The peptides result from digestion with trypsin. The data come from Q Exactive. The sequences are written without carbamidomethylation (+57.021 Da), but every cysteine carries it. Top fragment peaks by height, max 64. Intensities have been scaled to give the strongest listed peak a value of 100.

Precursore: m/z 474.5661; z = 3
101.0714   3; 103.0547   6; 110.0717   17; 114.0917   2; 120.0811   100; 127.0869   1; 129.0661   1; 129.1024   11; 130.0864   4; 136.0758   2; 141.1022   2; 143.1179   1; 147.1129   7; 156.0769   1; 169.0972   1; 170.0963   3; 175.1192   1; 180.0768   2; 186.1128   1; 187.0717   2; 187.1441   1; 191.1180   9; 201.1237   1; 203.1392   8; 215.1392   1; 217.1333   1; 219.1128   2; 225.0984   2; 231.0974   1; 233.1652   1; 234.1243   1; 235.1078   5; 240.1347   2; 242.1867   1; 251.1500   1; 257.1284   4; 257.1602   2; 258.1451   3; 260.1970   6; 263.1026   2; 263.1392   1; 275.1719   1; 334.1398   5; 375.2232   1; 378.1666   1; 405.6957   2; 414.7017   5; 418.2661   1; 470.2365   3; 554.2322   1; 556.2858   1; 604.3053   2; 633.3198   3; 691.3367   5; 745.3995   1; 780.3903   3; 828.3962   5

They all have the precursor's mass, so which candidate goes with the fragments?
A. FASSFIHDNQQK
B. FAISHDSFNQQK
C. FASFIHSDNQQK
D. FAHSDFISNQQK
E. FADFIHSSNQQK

E

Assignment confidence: very strong, 99%
Labelled peaks: 147.1129 y1, 275.1719 y2, 604.3053 y5, 691.3367 y6, 828.3962 y7, 414.7017 y7++, 219.1128 b2, 334.1398 b3, 129.1024 y1-H2O, 130.0864 y1-NH3, 257.1602 y2-H2O, 258.1451 y2-NH3, 405.6957 y7-H2O++, 191.1180 a2, 187.0717 int. AD, 225.0984 int. HS, 235.1078 int. DF-CO, 251.1500 int. IH, 263.1026 int. DF, 101.0714 Imm-Q, 110.0717 Imm-H, 120.0811 Imm-F